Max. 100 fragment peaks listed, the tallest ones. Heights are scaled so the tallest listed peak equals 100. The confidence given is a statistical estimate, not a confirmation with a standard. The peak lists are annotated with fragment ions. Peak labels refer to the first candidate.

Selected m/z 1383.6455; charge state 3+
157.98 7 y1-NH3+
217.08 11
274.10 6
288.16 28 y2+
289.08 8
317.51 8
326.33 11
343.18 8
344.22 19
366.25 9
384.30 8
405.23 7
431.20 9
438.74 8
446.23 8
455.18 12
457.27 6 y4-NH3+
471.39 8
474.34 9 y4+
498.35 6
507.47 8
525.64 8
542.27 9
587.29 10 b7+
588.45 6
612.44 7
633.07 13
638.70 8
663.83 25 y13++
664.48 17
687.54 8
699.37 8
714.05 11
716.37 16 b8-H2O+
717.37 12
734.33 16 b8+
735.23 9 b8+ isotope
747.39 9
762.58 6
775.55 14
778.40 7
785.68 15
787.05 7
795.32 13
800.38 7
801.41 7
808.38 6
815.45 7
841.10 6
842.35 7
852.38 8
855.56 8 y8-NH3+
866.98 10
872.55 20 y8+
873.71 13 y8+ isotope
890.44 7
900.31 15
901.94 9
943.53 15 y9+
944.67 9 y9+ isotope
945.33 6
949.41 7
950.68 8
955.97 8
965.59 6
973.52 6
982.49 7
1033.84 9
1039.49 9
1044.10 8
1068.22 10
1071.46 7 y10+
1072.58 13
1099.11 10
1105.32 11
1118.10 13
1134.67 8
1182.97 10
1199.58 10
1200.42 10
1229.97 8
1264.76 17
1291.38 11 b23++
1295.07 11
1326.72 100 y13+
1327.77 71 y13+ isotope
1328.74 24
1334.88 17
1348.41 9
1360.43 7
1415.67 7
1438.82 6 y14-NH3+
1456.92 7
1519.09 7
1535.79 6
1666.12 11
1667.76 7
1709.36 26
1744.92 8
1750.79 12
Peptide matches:
1. AATSGQAFPQC[Carbamidomethyl]VFDHWEMMSSDPLEPGTQASVLVADIR [fairly confident]
Formula: C180H274N48O59S3; Monoisotopic mass: 4147.9078 Da; Bond coverage: 9 of 37; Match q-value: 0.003; Organism: Arabidopsis thaliana; Precursor neutral mass: 4147.915 Da; Residues the ladder does not order: A1-A7, P9-P23, L24-E25, P26-T28, S31-V34, A35-D36, I37-R38

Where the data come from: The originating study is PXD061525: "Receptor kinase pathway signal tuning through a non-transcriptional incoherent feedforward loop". The sample derives from Arabidopsis thaliana. Sample details: treatment: CLE45 peptide; material: roots; dose: 20 nM; time: 3 h treatment; extract: anti-GFP immunoprecipitate, gel lane 15-250 kDa. Protease for the digest: trypsin. MS instrument: Orbitrap Fusion. Fragment tolerance: 0.5 m/z.